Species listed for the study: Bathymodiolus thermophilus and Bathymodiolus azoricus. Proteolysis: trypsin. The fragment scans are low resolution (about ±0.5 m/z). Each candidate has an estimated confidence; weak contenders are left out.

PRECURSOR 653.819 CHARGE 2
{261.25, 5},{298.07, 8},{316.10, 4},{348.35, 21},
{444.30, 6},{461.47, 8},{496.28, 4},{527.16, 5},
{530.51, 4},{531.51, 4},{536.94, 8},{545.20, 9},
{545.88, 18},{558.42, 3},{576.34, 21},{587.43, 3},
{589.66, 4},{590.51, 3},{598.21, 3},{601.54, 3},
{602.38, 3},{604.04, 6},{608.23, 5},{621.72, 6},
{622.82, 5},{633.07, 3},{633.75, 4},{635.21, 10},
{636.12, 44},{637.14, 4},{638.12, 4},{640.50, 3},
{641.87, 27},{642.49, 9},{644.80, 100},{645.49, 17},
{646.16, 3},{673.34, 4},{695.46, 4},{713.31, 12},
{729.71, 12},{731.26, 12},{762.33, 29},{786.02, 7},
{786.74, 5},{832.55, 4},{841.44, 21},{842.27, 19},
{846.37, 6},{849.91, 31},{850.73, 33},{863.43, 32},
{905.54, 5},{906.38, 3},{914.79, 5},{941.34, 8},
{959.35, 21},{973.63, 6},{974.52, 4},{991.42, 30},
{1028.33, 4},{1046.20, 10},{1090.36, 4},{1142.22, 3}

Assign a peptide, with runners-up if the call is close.
- DTVQTWDLSNK 99%

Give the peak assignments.
261.25 -> y2 | 298.07 -> b3-18 | 316.10 -> b3 | 348.35 -> y3 | 461.47 -> y4 | 496.28 -> y8^2+ | 527.16 -> b5-18 | 536.94 -> y9-18^2+ | 545.20 -> b5 | 545.88 -> y9^2+ | 576.34 -> y5 | 644.80 -> parent-18^2+ | 713.31 -> b6-18 | 731.26 -> b6 | 762.33 -> y6 | 863.43 -> y7 | 941.34 -> b8-18 | 959.35 -> b8 | 991.42 -> y8 | 1028.33 -> b9-18 | 1046.20 -> b9 | 1090.36 -> y9